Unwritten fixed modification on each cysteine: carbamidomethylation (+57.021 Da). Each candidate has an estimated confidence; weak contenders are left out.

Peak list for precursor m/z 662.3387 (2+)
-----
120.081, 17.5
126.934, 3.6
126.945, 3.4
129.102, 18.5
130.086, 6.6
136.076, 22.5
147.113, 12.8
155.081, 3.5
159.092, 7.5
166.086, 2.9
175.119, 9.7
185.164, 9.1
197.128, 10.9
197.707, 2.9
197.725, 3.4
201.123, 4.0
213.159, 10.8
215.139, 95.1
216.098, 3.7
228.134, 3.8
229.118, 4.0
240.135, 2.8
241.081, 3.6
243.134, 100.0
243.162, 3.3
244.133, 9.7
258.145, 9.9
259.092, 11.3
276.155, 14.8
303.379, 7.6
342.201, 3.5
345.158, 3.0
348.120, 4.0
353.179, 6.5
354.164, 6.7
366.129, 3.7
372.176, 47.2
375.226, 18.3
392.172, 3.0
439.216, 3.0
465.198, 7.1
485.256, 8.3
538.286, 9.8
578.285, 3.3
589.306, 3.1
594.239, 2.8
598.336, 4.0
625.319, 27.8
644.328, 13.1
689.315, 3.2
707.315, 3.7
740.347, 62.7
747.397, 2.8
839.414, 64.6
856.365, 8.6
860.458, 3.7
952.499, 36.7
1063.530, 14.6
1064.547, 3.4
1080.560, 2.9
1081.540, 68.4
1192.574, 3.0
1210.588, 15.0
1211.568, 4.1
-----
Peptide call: LEELVDSYVEK [65%]; IEELVDSYVEK [30%]
Measured neutral mass: 1322.663 Da
Fragment annotation (best match): 243.134 = b2; 215.139 = a2; 1081.540 = y9; 839.414 = y7; 740.347 = y6; 372.176 = b3; 952.499 = y8; 625.319 = y5; 136.076 = Y immonium; 129.102 = y1-H2O; 375.226 = y3; 1210.588 = y10; 276.155 = y2; 1063.530 = y9-H2O; 147.113 = y1; 259.092 = internal-EE; 213.159 = internal-LV; 258.145 = y2-H2O; 538.286 = y4; 185.164 = internal-LV-CO; 485.256 = b4; 465.198 = internal-VDSY; 354.164 = b3-H2O; 130.086 = y1-NH3; 229.118 = internal-VE; 348.120 = internal-DSY-H2O; 201.123 = internal-VE-CO; 366.129 = internal-DSY; 241.081 = internal-EE-H2O; 342.201 = internal-ELV; 1192.574 = y10-H2O

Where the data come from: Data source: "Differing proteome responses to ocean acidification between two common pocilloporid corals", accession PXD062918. Organism: Stylophora pistillata. Tissue lysed in 5% SDS buffer with grinding and sonication, reduced (DTT), alkylated (IAA), ethanol-precipitated, digested with trypsin, C18 SPE desalted; label-free LC-MS/MS on Q Exactive HF (P. damicornis) and Orbitrap Fusion Lumos. Conditions of this sample: material: whole body tissue; treatment: seawater pCO2 ~940 ppm; time: 62 days; medium: seawater at 28 C; method: Q Exactive HF, label-free. The proteins were cleaved with trypsin. Method used for fragmentation: HCD.